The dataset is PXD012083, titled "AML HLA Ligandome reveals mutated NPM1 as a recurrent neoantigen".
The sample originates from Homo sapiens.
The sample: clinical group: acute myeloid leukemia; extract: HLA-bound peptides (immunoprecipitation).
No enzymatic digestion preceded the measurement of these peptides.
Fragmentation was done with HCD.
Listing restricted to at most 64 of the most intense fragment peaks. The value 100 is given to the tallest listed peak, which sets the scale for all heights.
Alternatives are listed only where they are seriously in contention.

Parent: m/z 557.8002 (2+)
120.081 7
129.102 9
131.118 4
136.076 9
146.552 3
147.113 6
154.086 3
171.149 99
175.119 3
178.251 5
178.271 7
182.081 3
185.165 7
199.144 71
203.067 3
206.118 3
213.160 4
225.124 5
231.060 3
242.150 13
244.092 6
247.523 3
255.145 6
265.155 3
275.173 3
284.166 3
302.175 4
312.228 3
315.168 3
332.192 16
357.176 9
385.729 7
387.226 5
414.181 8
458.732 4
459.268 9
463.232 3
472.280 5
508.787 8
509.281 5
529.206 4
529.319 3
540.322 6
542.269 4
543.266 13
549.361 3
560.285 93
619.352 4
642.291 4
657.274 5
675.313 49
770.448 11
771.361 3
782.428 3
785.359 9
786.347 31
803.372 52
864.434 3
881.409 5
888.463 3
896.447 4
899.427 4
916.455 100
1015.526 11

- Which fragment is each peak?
  129.102 y1-18, 147.113 y1, 171.149 a2, 185.165 int VI-28, 199.144 b2, 213.160 int VI, 242.150 int IQ, 244.092 int QD, 275.173 y2, 312.228 b3, 315.168 y3-17, 332.192 y3, 357.176 int IQD, 414.181 int PMGQ, 458.732 y8^2, 463.232 y4, 560.285 y5, 675.313 y6, 785.359 y7-18, 786.347 y7-17, 803.372 y7, 899.427 y8-17, 916.455 y8, 1015.526 y9

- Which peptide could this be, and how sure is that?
    VVIQDPMGQK (very strong, 99%)

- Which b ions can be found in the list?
  b2 and b3.